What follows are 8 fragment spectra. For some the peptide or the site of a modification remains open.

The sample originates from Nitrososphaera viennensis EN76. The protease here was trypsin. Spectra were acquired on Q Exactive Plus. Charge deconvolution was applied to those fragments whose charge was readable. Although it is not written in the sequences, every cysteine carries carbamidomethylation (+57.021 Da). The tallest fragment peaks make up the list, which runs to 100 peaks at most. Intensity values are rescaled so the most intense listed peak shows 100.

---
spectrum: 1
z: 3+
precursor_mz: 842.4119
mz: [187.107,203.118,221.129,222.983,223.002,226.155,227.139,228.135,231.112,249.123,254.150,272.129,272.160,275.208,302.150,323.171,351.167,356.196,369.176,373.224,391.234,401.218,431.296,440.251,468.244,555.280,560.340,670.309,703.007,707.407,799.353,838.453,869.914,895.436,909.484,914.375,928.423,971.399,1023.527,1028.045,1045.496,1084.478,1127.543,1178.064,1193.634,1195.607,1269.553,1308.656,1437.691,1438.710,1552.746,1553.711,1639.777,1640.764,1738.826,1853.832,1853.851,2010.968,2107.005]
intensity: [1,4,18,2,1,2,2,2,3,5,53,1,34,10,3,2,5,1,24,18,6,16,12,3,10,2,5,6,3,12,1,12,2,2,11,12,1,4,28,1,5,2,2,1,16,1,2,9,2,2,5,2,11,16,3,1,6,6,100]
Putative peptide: VATFPGVDVSDEDGINAMFEGVKK (0.99)
Identified fragments:
mz,ion
275.208,y2
431.296,y4
560.340,y5
707.407,y6
838.453,y7
909.484,y8
1023.527,y9
1193.634,y11
1308.656,y12
1437.691,y13
1552.746,y14
1639.777,y15
1738.826,y16
869.914,y16(2+)
1853.851,y17
2107.005,y20
1127.543,y21(2+)
1178.064,y22(2+)
272.160,b3
1045.496,y20-NH3(2+)
254.150,b3-H2O
401.218,b4-H2O
187.107,internal VS
221.129,internal TF-CO
228.135,internal IN
231.112,internal TF-H2O
249.123,internal TF
302.150,internal FPG
369.176,internal PGVD
468.244,internal PGVDV
555.280,internal PGVDVS

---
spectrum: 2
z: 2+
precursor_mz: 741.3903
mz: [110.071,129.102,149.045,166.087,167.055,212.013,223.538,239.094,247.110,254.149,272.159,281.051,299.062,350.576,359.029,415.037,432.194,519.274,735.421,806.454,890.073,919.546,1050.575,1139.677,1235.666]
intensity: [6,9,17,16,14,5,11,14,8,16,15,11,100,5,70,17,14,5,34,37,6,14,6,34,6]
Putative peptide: VM[+15.9949]NAMLAPVINHR (0.90)
Identified fragments:
mz,ion
735.421,y6
806.454,y7
919.546,y8
1050.575,y9
1235.666,y11
247.110,b2
432.194,b4
110.071,immonium H

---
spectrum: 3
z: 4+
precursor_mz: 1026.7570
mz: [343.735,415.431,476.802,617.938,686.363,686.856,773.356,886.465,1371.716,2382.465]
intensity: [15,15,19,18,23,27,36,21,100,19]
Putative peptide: EGANSQPFCHIHKPGVGVGGACIPVYPQFILHTADMAK (0.60); none of these (0.40)
Identified fragments:
mz,ion
773.356,y7
1371.716,y12
686.363,y12(2+)

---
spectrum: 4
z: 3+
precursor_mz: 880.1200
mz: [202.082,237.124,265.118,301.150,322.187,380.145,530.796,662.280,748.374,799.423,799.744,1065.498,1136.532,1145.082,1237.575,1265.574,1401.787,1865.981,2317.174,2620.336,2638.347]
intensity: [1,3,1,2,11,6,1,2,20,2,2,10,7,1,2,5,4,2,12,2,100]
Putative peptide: IESGRTEYVSDIVESVGRIPEFR (0.60); none of these (0.40)
Identified fragments:
mz,ion
322.187,y2
530.796,y9(2+)
1401.787,y12
1865.981,y16
1237.575,b11
2317.174,b21
2638.347,precursor

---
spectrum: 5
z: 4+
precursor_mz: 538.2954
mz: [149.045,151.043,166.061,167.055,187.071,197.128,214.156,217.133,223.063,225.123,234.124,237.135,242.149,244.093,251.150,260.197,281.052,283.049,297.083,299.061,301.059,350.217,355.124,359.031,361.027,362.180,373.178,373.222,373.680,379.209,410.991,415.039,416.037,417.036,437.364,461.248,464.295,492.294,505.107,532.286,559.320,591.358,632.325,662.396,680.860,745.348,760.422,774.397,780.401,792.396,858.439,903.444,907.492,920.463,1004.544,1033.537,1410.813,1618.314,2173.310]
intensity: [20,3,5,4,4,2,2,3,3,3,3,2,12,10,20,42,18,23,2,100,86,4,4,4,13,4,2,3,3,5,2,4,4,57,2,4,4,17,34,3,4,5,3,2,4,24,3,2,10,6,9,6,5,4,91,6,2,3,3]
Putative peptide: LQIHVAQGGEIPFKQEDLK (0.98)
Identified fragments:
mz,ion
260.197,y2
632.325,y5
760.422,y6
907.492,y7
1004.544,y8
559.320,y9(2+)
680.860,y12(2+)
780.401,y14(2+)
242.149,b2
492.294,b4
591.358,b5
662.396,b6
1033.537,b10
225.123,b2-NH3
214.156,a2
464.295,a4
244.093,internal GGE
350.217,internal IHV
373.222,internal PFK
379.209,internal QIH
745.348,internal PFKQED

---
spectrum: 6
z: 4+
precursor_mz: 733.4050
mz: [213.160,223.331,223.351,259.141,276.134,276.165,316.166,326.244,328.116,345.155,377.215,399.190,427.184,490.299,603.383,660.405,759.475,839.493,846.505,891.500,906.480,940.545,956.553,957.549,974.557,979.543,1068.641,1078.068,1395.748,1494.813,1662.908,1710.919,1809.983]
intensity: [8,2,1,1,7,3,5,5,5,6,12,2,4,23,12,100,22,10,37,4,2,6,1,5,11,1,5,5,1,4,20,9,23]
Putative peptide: VILIREDTKPDDVPAFFQSVGILTTR (0.99)
Identified fragments:
mz,ion
276.165,y2
377.215,y3
490.299,y4
603.383,y5
660.405,y6
759.475,y7
846.505,y8
974.557,y9
213.160,b2
326.244,b3
839.493,b7
940.545,b8
1068.641,b9
1395.748,b12
1494.813,b13
1662.908,b15
1809.983,b16
259.141,y2-NH3
956.553,y9-H2O
276.134,internal FQ
316.166,internal PAF
328.116,internal PDD
427.184,internal PDDV

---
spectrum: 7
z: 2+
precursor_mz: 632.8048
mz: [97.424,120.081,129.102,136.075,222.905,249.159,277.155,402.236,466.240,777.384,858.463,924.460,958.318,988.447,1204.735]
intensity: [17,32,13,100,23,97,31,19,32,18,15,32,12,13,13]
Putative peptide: IYFM[+15.9949]DLGFSR (0.60); none of these (0.40)
Identified fragments:
mz,ion
466.240,y4
988.447,y8
277.155,b2
777.384,y7-CH4SO
924.460,y8-CH4SO
249.159,a2
120.081,immonium F
136.075,immonium Y

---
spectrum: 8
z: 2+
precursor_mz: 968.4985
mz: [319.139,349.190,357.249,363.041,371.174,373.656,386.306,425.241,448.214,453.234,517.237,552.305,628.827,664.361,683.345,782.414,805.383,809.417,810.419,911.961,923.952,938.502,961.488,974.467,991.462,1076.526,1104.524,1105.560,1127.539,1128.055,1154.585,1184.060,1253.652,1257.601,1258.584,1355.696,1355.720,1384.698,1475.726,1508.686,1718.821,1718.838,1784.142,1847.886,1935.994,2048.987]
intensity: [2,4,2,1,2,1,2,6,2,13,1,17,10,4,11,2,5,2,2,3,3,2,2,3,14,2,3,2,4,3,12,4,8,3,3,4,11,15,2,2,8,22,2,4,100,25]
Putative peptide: [-17.0265]-QLDLVMVTDKYANIMAK (0.99)
Identified fragments:
mz,ion
349.190,y3
810.419,y7
938.502,y8
1154.585,y10
1253.652,y11
1384.698,y12
453.234,b4
552.305,b5
683.345,b6
782.414,b7
1718.838,b15
425.241,a4
1935.994,precursor